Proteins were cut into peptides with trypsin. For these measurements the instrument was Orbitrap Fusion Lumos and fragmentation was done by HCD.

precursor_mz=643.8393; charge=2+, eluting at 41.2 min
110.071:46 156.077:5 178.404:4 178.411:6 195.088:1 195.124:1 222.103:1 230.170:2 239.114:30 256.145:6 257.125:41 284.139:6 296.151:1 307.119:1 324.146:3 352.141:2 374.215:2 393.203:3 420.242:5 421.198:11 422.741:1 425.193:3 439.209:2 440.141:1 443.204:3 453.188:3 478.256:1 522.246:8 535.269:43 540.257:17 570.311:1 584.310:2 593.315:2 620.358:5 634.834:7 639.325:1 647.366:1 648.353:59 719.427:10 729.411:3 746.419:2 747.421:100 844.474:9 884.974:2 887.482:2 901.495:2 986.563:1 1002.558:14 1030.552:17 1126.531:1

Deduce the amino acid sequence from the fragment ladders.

A neutral mass of 1285.664 Da follows from the precursor at m/z 643.8393 with charge 2+.

From the C-terminus, the y series, with water plus one proton (19.018) as its origin:
y2 257.125: +238.107 = a gap consistent with H + T
y3 443.204: +186.079 = W
y4 540.257: +97.053 = P
y5 639.325: +99.068 = V
Final y -> MH+: 647.35 = an unread stretch

For the b series, read from the N-terminus and start from a proton (1.007):
b1 420.242: +419.235 = D with the terminal +304.21
b2 535.269: +115.027 = D
b3 648.353: +113.084 = L/I
b4 747.421: +99.068 = V
b5 844.474: +97.053 = P
b6 1030.552: +186.078 = W
From the final b ion to the full peptide (MH+, water subtracted): 238.11 = a gap consistent with H + T

From these steps alone: [TMTpro]-DDLVPW<gap 238.107>. Read L as L or I.

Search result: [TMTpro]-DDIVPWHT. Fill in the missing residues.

The gap of 238.107 is HT, calculated 238.107.
The whole peptide comes to 1285.663 Da, against 1285.664 measured.

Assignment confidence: very high, 99%
Ion assignments: 257.125 is y2, 443.204 is y3, 540.257 is y4, 639.325 is y5, 420.242 is b1, 535.269 is b2, 648.353 is b3, 747.421 is b4, 844.474 is b5, 1030.552 is b6, 584.310 is b7²⁺, 239.114 is y2-H2O, 425.193 is y3-H2O, 522.246 is y4-H2O, 729.411 is b4-H2O, 620.358 is a3, 719.427 is a4, 1002.558 is a6, 634.834 is prec-H2O²⁺, 256.145 is internal-PW-CO, 284.139 is internal-PW, 296.151 is internal-WH-CO, 324.146 is internal-WH, 421.198 is internal-PWH, 110.071 is imm. H